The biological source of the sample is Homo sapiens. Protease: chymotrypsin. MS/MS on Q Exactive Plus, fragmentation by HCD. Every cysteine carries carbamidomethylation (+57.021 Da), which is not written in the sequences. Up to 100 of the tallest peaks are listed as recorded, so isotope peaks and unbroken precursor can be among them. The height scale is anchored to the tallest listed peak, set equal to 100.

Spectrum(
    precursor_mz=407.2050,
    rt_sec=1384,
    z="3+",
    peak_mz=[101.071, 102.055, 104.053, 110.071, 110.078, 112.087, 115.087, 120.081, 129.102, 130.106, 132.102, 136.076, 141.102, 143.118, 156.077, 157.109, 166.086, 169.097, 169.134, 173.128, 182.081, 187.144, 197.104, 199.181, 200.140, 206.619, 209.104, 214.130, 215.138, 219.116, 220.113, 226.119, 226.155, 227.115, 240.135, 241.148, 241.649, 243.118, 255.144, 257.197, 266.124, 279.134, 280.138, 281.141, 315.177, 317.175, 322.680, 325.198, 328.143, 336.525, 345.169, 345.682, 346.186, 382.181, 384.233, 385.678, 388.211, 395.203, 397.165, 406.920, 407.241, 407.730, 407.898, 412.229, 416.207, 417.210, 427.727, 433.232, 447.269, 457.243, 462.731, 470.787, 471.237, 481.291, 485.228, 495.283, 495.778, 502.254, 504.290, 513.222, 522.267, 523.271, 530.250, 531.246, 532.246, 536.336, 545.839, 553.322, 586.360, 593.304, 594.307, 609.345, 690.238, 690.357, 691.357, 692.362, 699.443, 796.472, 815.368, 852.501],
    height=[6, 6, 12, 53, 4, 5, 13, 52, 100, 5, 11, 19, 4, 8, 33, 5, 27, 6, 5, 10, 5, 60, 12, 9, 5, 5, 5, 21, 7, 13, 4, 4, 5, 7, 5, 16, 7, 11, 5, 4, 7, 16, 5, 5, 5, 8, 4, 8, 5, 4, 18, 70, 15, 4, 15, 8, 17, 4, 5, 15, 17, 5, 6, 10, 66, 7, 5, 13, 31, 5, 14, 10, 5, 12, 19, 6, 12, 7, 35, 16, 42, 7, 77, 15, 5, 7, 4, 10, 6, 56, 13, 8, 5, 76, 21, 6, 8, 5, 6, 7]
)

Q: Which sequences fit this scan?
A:
* GRMANPARSPY (confidence 0.99)

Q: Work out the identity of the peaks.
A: b5 at 530.250, y6 at 690.357, y6^2+ at 345.682, b4 at 416.207, y5 at 593.304, y4 at 522.267, b2 at 214.130, y6 iso1 at 691.357, imm(Y) at 136.076, b3 at 345.169, a4 at 388.211, y2 at 279.134, b5-NH3 at 513.222, y6^2+ iso1 at 346.186, b9-NH3^2+ at 462.731, y5 iso1 at 594.307, b2-NH3 at 197.104, imm(M) at 104.053, internal PARS at 412.229, a3 at 317.175, internal PAR at 325.198, y4 iso1 at 523.271, a5 at 502.254, b4 iso1 at 417.210, y6 iso2 at 692.362, imm(R-NH3) at 112.087, y1 at 182.081, b8^2+ at 427.727, b9^2+ at 471.237, b3-NH3 at 328.143, y2 iso1 at 280.138, internal ARS at 315.177